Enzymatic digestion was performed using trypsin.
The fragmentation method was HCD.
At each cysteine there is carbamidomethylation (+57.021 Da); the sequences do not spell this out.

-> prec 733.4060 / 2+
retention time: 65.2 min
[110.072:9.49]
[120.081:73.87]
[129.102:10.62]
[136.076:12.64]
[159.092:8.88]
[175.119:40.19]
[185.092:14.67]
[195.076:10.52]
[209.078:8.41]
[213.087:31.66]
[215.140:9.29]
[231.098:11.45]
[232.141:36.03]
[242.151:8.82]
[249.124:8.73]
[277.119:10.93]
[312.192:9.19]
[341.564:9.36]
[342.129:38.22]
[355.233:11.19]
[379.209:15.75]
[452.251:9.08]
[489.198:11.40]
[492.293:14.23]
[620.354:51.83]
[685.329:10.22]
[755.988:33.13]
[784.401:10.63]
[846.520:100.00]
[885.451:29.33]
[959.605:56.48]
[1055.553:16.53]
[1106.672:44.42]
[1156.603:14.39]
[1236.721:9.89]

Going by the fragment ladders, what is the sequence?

Given a precursor m/z of 733.4060 and a charge of 2+, the neutral mass equals 1464.797 Da.

Take water plus a proton (19.018) as the start and read the y series from the C-terminus:
y1 175.119: +156.101 = R
y2 232.141: +57.022 = G
y3 379.209: +147.068 = F
y4 492.293: +113.084 = L/I
y5 620.354: +128.061 = Q
y7 846.520: +226.166 = tentatively L/I + L/I
y8 959.605: +113.085 = L/I
y9 1106.672: +147.067 = F
Spacing between the final y ion and MH+: 359.13 = a gap, left open

Sequence with mass gaps: [359.13 Da]FL[226.166 Da]QLFGR. Any L could be I.

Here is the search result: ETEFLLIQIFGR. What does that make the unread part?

359.13 = ETE (calculated 359.133)
226.166 = LI (calculated 226.168)
The peptide's calculated mass is 1464.798 Da.

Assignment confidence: almost certain
Marked peaks: 120.081 (imm. F); 175.119 (y1); 213.087 (b2-H2O); 231.098 (b2); 232.141 (y2); 242.151 (internal-IQ); 249.124 (internal-EF-CO); 277.119 (internal-EF); 342.129 (b3-H2O); 355.233 (internal-LIQ); 379.209 (y3); 489.198 (b4-H2O); 492.293 (y4); 620.354 (y5); 846.520 (y7); 959.605 (y8); 1106.672 (y9)